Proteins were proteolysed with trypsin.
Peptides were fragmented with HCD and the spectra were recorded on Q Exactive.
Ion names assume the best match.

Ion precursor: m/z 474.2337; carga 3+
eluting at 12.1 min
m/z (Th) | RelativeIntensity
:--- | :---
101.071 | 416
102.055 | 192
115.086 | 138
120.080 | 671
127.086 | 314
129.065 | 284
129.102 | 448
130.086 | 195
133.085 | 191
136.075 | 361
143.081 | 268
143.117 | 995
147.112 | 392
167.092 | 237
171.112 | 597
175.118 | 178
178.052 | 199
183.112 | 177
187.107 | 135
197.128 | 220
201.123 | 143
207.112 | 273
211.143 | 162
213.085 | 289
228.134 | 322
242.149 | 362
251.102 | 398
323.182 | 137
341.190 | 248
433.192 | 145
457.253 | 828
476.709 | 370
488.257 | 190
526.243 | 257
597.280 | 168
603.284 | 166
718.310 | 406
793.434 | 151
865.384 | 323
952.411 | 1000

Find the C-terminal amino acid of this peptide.
It is lysine (K).

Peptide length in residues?
13 residues.

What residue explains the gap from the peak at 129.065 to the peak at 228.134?
The gap amounts to 99.069; the matching residue is valine (V) at residue mass 99.068.

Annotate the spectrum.
y1	147.11
y2	341.19
y3	488.26
y4	603.28
y5	718.31
y6	865.38
y6++	433.19
y7	952.41
y7++	476.71
y8++	526.24
y10++	597.28
b2	129.07
b3	228.13
y1-H2O	129.10
y1-NH3	130.09
y2-H2O	323.18
a2	101.07
int AA-CO	115.09
int AA	143.08
int AV-CO	143.12
int AV	171.11
int VS	187.11
int AVA	242.15
immonium F	120.08

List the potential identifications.
GAVAAVSFDDFH[+57.0215]K
Match probability: 90%

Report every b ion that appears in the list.
b2 and b3.